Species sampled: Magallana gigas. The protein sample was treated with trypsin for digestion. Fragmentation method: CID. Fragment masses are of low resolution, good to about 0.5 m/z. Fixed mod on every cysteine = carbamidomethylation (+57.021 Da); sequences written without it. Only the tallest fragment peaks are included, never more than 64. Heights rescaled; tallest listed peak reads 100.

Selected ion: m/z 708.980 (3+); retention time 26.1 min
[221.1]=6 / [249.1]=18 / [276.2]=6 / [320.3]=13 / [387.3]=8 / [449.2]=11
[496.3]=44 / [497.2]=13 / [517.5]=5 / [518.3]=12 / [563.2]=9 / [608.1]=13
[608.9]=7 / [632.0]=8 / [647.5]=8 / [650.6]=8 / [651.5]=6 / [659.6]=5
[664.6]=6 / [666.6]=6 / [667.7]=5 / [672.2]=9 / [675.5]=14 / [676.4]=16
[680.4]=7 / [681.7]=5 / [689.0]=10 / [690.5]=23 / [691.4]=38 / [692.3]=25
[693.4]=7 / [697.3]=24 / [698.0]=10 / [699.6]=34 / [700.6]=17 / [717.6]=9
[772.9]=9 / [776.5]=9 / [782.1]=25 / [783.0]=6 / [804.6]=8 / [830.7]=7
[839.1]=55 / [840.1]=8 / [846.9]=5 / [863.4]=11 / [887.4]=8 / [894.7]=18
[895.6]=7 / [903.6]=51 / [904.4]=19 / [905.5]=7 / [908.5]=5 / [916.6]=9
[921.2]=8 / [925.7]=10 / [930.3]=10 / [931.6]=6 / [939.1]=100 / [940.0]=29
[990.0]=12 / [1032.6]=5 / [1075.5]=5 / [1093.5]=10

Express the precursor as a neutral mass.
Using (m/z − 1.00728) × 3, the mass is 2123.918 Da.

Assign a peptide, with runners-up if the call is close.
- [Gln->pyro-Glu]-QHAENEGNTEKQEEIEEK - very high, 99%

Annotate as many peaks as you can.
221.1 a2, 249.1 b2, 276.2 y2, 320.3 b3, 387.3 y3-18, 449.2 b4, 518.3 y4, 563.2 b5, 632.0 y10(2+), 647.5 y5, 672.2 y17(3+), 675.5 b12(2+), 689.0 y11(2+), 717.6 y12(2+), 772.9 y13-18(2+), 776.5 y6, 782.1 y13(2+), 804.6 b14(2+), 839.1 y14(2+), 863.4 b8, 887.4 y7-17, 903.6 y15(2+), 904.4 y7, 905.5 y7 iso1, 916.6 b16-18(2+), 925.7 b16(2+), 939.1 y16(2+), 990.0 b17(2+), 1032.6 y8, 1075.5 b10-18, 1093.5 b10

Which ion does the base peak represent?
The identity of the m/z 939.1 peak is y16(2+): the last 16 residues (AENEGNTEKQEEIEEK), charge 2+.